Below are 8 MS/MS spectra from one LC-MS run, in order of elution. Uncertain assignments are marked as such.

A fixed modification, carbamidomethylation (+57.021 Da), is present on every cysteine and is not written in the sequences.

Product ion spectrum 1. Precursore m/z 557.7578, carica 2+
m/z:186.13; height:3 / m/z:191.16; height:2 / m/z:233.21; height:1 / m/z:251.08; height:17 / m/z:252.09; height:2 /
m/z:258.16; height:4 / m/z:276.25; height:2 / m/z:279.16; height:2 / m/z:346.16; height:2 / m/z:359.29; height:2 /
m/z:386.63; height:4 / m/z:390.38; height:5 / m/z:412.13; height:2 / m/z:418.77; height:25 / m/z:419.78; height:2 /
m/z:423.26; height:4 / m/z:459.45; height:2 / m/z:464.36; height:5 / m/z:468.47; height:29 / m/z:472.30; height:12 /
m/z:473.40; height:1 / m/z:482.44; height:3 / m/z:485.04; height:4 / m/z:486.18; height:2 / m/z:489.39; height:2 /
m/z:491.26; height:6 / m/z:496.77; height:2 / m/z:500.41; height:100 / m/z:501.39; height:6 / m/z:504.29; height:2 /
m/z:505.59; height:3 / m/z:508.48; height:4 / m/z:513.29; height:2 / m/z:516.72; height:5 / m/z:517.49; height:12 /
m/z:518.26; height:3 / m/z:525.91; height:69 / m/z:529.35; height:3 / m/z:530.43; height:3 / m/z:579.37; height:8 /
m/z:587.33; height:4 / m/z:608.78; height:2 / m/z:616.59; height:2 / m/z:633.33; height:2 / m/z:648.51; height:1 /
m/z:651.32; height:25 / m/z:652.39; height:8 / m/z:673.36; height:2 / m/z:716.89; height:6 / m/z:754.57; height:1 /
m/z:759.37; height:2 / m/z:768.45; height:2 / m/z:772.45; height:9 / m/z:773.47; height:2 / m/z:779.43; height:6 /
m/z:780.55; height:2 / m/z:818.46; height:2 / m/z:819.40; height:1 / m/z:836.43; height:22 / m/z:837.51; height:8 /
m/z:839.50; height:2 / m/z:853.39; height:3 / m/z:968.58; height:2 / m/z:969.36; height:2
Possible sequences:
1. DYGKDLM(ox)EK (0.99)
Chemical formula: C47H75N11O18S
Calculated monoisotopic mass: 1113.5012 Da
Fragment assignments: y8++ (500.41), y5+ (651.32), y7++ (418.77), y7+ (836.43), a2+ (251.08), b5+ (579.37), y5+ isotope (652.39), y7+ isotope (837.51), y6+ (779.43), y6++ (390.38), b4+ (464.36), y3+ (423.26), y2-H2O+ (258.16), y2+ (276.25), b2+ (279.16), y6+ isotope (780.55)

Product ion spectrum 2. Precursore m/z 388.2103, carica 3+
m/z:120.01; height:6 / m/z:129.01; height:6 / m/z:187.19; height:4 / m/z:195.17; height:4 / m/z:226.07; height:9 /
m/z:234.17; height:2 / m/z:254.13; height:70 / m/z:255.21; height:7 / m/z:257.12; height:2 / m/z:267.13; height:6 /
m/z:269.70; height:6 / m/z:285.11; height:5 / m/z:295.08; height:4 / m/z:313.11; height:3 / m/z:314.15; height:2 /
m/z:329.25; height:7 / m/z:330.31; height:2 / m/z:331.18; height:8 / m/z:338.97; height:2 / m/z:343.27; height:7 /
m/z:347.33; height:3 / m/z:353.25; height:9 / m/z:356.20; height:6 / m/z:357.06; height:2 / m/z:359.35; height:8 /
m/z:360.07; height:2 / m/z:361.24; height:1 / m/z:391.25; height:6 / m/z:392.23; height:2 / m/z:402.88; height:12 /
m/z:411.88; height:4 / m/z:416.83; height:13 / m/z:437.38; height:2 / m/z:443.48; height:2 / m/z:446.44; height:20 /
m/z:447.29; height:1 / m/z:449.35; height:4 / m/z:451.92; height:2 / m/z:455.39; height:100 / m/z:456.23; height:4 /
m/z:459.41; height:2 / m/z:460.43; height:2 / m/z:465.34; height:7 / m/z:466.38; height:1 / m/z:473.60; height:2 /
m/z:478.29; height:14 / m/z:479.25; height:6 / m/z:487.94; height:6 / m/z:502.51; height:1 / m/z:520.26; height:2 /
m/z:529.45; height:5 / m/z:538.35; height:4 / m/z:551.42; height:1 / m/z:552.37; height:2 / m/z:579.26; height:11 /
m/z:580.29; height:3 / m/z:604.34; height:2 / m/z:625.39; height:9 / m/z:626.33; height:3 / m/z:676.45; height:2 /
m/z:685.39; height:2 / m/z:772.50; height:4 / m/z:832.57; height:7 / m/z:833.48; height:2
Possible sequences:
1. RPHFFFPKS (0.99)
Chemical formula: C58H79N15O11
Calculated monoisotopic mass: 1161.6083 Da
Fragment assignments: y7++ (455.39), b2+ (254.13), y7-H2O++ (446.44), y4+ (478.29), b6++ (416.83), a2+ (226.07), b8+++ (353.25), y5+ (625.39), y3+ (331.18), b7++ (465.34), b6+ (832.57), b5++ (343.27), b3+ (391.25), b4++ (269.70), y4+ isotope (479.25), b8++ (529.45), b4+ (538.35), y6+ (772.50), y5+ isotope (626.33), b5+ (685.39), b6+ isotope (833.48), b3+ isotope (392.23)

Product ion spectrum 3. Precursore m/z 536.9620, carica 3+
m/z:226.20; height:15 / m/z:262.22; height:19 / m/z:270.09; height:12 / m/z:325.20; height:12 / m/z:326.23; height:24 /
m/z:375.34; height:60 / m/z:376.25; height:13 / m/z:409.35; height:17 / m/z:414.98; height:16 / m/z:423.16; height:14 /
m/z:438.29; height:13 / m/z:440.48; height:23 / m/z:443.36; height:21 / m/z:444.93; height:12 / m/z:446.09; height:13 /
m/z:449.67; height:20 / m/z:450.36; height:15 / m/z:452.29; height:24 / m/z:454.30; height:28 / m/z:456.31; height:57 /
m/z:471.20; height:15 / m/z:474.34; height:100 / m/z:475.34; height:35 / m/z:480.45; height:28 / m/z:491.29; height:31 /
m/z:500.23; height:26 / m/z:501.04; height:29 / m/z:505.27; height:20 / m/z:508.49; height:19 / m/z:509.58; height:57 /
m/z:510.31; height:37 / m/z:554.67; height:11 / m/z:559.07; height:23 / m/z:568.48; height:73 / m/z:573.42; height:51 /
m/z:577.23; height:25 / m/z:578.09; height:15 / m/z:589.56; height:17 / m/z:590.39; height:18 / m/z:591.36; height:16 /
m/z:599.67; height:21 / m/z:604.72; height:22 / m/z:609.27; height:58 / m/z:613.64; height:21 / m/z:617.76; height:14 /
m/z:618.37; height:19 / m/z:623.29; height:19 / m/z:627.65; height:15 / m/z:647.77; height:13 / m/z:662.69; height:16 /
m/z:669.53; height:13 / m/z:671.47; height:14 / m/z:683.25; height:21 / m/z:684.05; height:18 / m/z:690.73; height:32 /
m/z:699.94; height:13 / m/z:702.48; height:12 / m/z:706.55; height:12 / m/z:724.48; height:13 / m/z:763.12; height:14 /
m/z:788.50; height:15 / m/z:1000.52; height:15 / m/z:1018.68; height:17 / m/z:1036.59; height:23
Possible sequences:
1. RIPIED(-h2o)GSGEVVLSR (0.35)
2. RIPIE(-h2o)DGSGEVVLSR (0.25)
3. RIPIEDGS(-h2o)GEVVLSR (0.25)
Fragment assignments for the first candidate: y4+ (474.34), b11++ (568.48), y3+ (375.34), y4-H2O+ (456.31), y5+ (573.42), y4+ isotope (475.34), y10++ (501.04), b9++ (454.30), b4+ (480.45), y9++ (452.29), b10+ (1036.59), y2+ (262.22), y10+ (1000.52), y3+ isotope (376.25), y6+ (702.48)

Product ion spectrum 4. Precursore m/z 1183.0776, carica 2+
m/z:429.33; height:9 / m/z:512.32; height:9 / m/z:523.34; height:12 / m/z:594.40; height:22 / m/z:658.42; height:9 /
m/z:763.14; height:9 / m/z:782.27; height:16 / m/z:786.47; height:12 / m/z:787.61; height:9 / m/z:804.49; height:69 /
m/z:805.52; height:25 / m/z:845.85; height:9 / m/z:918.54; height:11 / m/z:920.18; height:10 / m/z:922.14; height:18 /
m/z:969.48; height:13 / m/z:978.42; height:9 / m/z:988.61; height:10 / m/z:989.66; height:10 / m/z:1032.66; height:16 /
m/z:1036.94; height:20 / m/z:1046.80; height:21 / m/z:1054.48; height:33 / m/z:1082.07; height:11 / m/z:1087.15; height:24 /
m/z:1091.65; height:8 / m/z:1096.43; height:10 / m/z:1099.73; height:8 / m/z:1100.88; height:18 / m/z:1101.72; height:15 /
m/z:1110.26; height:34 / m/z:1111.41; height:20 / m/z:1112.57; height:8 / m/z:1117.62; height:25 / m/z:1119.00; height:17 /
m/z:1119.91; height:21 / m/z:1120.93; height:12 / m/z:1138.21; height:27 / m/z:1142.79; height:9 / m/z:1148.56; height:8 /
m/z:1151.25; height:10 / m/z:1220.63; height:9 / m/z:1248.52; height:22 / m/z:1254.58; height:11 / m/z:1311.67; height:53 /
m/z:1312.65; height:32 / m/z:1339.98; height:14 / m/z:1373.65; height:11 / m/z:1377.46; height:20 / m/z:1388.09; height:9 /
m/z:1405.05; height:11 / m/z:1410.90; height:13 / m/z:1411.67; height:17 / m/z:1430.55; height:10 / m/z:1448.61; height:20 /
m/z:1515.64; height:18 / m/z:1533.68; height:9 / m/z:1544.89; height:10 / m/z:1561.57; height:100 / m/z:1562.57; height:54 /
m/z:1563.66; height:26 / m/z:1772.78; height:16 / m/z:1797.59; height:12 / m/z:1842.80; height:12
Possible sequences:
1. KGDTFS(fo)CMVGHEALPLAFTQK (0.60)
2. KGDT(fo)FSCMVGHEALPLAFTQK (0.25)
Fragment assignments for the first candidate: b14+ (1561.57), y7+ (804.49), b14+ isotope (1562.57), y12+ (1311.67), b20++ or y20-H2O++ (1110.26), b9+ (1054.48), y12+ isotope (1312.65), y7+ isotope (805.52), y10+ (1117.62), b11+ (1248.52), y5+ (594.40), b13+ (1448.61), b12+ (1377.46), b17++ (922.14), y20++ (1119.00), y13+ (1410.90), y7-H2O+ (786.47), b17+ (1842.80), y4+ (523.34), y11+ (1254.58), b13-H2O+ (1430.55), y9+ (988.61), a14+ (1533.68)

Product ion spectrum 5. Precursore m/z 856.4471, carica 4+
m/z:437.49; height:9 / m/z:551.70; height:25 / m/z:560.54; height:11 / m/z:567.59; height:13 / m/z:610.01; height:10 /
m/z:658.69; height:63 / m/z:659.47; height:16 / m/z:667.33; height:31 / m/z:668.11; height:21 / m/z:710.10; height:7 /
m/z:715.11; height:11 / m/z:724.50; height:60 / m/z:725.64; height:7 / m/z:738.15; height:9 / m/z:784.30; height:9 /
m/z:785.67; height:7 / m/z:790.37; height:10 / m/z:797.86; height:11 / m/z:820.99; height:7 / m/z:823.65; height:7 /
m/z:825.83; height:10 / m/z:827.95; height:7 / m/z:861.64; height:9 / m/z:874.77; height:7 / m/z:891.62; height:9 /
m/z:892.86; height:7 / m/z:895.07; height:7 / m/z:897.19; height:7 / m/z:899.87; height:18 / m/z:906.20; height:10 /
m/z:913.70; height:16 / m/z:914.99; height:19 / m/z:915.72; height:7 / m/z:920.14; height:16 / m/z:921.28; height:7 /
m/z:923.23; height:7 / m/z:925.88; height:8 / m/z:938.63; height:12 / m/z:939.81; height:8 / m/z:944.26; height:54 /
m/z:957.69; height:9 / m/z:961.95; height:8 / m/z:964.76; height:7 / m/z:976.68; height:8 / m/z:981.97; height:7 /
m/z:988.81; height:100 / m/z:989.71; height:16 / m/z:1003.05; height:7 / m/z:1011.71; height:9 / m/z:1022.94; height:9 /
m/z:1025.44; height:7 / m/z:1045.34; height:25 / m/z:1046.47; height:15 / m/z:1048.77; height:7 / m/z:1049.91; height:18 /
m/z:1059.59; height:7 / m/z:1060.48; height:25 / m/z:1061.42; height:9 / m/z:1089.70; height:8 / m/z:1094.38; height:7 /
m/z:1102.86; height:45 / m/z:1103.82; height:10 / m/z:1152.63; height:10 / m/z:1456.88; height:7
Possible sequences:
1. Q(deam)LVHHFEIDVDIFEPQGISKLDAQASFLPK (0.45)
2. QLVHHFEIDVDIFEPQGISKLDAQASFLPK selected as M+1 (0.25)
3. QLVHHFEIDVDIFEPQ(deam)GISKLDAQASFLPK (0.10)
Fragment assignments for the first candidate: y18++ (988.81), b12++ (724.50), y20++ (1102.86), y19++ (1045.34), y17++ (914.99), y16+++ (567.59), b13++ (797.86), y17-H2O++ (906.20), y7+ (790.37), y8+ (861.64), y14++ (738.15), y9+ (976.68), y10+ (1089.70), y14-H2O+ (1456.88)

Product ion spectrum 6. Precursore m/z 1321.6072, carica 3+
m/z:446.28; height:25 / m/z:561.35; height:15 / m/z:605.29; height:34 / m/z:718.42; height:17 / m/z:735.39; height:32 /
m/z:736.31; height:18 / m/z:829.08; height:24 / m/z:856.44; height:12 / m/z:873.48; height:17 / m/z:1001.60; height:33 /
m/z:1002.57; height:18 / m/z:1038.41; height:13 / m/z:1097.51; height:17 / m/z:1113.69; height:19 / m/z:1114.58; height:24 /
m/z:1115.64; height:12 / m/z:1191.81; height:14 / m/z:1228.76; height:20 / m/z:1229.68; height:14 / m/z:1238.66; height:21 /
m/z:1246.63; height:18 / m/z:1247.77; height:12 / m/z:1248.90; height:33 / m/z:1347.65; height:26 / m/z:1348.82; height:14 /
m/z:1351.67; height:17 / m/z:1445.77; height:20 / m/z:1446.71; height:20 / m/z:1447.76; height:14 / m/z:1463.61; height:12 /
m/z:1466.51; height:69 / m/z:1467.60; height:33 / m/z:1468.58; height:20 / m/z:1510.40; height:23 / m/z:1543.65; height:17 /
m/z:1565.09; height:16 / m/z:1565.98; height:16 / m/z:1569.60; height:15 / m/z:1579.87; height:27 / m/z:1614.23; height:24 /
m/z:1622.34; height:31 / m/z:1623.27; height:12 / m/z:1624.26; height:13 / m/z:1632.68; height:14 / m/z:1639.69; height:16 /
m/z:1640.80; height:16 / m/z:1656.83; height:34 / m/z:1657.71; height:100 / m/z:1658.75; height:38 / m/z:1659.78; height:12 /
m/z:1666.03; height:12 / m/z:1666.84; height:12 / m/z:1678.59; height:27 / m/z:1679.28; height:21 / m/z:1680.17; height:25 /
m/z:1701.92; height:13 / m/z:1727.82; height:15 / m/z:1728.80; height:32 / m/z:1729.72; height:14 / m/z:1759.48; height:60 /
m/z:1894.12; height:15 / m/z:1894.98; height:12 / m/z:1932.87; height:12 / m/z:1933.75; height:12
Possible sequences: no reliable match

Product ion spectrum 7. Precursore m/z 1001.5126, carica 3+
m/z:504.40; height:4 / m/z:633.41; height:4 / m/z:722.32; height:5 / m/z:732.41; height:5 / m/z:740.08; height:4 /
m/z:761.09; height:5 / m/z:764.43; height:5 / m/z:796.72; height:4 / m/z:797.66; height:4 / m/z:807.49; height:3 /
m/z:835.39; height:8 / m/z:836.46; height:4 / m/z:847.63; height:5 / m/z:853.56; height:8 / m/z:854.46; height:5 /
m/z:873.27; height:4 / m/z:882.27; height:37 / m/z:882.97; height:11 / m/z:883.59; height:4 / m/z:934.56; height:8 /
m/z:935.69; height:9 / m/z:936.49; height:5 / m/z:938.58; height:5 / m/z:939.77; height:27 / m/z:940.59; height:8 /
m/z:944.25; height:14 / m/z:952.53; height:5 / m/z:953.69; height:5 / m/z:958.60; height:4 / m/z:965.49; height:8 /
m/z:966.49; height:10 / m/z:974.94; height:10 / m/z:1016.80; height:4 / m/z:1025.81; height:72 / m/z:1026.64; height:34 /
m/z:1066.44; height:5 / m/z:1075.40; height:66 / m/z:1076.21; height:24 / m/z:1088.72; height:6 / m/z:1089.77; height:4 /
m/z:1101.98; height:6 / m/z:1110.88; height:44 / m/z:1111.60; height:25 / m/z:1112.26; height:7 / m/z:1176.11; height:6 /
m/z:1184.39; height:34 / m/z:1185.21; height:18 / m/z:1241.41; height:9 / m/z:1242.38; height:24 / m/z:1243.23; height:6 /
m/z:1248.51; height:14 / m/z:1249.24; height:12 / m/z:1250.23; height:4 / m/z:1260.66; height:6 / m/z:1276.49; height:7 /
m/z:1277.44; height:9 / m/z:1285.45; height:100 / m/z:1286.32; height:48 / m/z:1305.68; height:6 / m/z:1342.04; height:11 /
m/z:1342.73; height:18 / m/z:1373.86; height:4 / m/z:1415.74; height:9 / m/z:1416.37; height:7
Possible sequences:
1. TAFISDFAVTADGN(deam)AFIGDIKDKVTAWK (0.75)
2. TAFISDFAVTADGNAFIGDIKDKVTAWK selected as M+1 (0.05)
Fragment assignments for the first candidate: y24++ (1285.45), y19++ (1025.81), y20++ (1075.40), y21++ (1110.88), y16++ (882.27), y22++ (1184.39), y17++ (939.77), y23++ (1242.38), y26+++ (944.25), y25++ (1342.04), y18-H2O++ (966.49), y26++ (1415.74), b8+ (853.56), b9-H2O+ (934.56), b8-H2O+ (835.39), y9+ (1088.72), y11+ (1260.66), y6+ (732.41), b9+ (952.53), b8+ isotope (854.46), b7-H2O+ (764.43), y13++ (761.09), y7+ (847.63), b8-H2O+ isotope (836.46), y9+ isotope (1089.77), y12+ (1373.86), y14++ (796.72)

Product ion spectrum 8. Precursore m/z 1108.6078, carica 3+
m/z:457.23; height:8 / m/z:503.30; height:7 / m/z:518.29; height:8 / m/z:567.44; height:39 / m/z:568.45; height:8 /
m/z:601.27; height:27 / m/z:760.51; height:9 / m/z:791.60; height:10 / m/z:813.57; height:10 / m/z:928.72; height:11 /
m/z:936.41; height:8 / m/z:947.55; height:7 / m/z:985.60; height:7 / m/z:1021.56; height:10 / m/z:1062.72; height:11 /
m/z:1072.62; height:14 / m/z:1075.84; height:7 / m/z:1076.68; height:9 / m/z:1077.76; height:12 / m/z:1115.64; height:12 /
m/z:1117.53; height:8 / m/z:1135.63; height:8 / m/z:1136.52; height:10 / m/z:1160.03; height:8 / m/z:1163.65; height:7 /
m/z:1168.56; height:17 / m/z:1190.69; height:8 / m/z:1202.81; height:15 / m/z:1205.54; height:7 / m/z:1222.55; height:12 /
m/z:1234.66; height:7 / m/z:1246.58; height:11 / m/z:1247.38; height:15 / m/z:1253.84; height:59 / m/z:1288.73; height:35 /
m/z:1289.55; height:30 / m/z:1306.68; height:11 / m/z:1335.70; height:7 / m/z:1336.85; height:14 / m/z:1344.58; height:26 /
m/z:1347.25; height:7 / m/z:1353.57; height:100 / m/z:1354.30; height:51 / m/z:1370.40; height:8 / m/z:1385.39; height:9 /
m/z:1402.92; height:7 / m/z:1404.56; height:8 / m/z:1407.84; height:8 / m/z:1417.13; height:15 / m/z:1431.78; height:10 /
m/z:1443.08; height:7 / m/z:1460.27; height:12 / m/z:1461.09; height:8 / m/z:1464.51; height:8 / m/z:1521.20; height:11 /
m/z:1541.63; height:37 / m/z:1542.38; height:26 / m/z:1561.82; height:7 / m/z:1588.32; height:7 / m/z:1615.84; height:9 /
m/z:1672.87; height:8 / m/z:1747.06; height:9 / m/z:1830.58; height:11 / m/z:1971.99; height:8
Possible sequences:
1. QLYNVEATSYALLALLQLKDFDFVPPVVR selected as M+1 (0.80)
2. QLYN(deam)VEATSYALLALLQLKDFDFVPPVVR (0.05)
Fragment assignments for the first candidate: y24++ or b12+ (1353.57), y5+ (567.44), y27++ (1541.63), y23++ (1288.73), b5-NH3+ (601.27), y24-H2O++ (1344.58), y21++ (1202.81), b12-NH3+ (1336.85), y26++ (1460.27), b20-H2O++ (1115.64), y19++ (1077.76), b11-H2O+ (1222.55), y8+ (928.72), y7+ (813.57), y12+ (1431.78), b14-H2O++ (760.51), y5+ isotope (568.45), y14+ (1672.87), y10+ (1190.69), b12-H2O+ (1335.70), y25++ (1402.92), y17++ (985.60), y9+ (1075.84)

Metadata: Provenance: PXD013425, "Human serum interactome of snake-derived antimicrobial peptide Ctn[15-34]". Sample: Homo sapiens. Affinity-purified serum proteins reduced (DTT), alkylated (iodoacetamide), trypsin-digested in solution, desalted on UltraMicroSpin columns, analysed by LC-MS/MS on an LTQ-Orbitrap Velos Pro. Digest: trypsin. Setup: LTQ Orbitrap Velos, CID. Low-resolution MS/MS; allow 0.5 m/z on fragment masses.